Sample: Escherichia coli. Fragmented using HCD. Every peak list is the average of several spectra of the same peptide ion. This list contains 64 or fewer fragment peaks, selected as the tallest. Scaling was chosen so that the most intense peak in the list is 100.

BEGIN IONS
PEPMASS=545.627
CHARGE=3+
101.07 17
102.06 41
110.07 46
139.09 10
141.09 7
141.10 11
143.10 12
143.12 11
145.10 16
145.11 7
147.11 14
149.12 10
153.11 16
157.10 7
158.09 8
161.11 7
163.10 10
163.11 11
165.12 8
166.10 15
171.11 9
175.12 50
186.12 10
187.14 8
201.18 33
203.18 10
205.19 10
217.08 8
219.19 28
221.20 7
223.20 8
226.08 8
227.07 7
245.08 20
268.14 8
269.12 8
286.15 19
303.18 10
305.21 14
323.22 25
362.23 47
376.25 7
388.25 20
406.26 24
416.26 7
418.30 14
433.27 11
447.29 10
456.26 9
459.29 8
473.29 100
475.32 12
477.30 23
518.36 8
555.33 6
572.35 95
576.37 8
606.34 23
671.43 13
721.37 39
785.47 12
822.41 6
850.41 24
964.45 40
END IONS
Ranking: {"[iTRAQ8plex]-TAEDENVVGLQR": "99%"}
Mods: an iTRAQ 8-plex tag on the N-terminus | Formula: C61[13C]7H115N20[15N]O25 | Bonds covered: 11 of 11 | Protein match: DNA gyrase subunit A (gyrA, P0AES4) | Protein positions: 827-838 | Taxon: Escherichia coli | Order not shown by the fragments: none
Ions assigned:
101.07 → immonium Q
102.06 → immonium E
143.12 → GL-CO internal
157.10 → VG internal
158.09 → y1-NH3
171.11 → GL internal
175.12 → y1
217.08 → ED-CO internal
227.07 → ED-H2O internal
245.08 → ED internal
286.15 → y2-NH3
303.18 → y2
305.21 → tag ion
406.26 → b1
416.26 → y3
456.26 → y4-NH3
459.29 → b2-H2O
473.29 → y4
477.30 → b2
555.33 → y5-NH3
572.35 → y5
606.34 → b3
671.43 → y6
721.37 → b4
785.47 → y7
822.41 → a5
850.41 → b5
964.45 → b6